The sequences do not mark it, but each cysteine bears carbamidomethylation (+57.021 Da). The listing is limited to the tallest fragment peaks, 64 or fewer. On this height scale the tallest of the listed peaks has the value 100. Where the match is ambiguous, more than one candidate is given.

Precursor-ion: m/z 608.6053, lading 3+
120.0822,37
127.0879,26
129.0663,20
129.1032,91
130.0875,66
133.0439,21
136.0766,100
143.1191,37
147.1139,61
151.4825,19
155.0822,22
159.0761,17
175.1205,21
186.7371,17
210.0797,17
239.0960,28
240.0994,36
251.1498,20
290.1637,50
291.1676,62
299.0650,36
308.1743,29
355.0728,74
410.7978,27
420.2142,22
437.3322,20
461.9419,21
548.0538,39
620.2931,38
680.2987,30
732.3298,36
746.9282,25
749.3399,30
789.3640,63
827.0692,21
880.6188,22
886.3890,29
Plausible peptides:
- GLHQQDCVHEAEEGSK | 0.90
PTMs: only the fixed ones
Formula: C73H114N24O29S
Bonds covered: 7 of 15
Protein: TBC1 domain family member 14 (TBC1D14, Q9P2M4)
Position in protein: 213-228
Species: Homo sapiens
Order taken from the database: G1-H3, Q4-V8, A11-E12, G14-S15
Fragment annotation: 129.1032 (y_1-H2O), 130.0875 (y_1-NH3), 133.0439 (immonium C(cam)), 143.1191 (a_2), 147.1139 (y_1), 290.1637 (b_3-H2O), 291.1676 (y_3), 308.1743 (b_3), 420.2142 (y_4), 620.2931 (y_6), 749.3399 (y_7), 886.3890 (y_8)

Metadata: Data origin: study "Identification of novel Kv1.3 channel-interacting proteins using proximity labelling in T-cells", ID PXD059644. The sample originates from Homo sapiens. Digested with trypsin. MS used: Q Exactive. Fragment m/z values are singly charged equivalents where a charge could be assigned, and as recorded otherwise.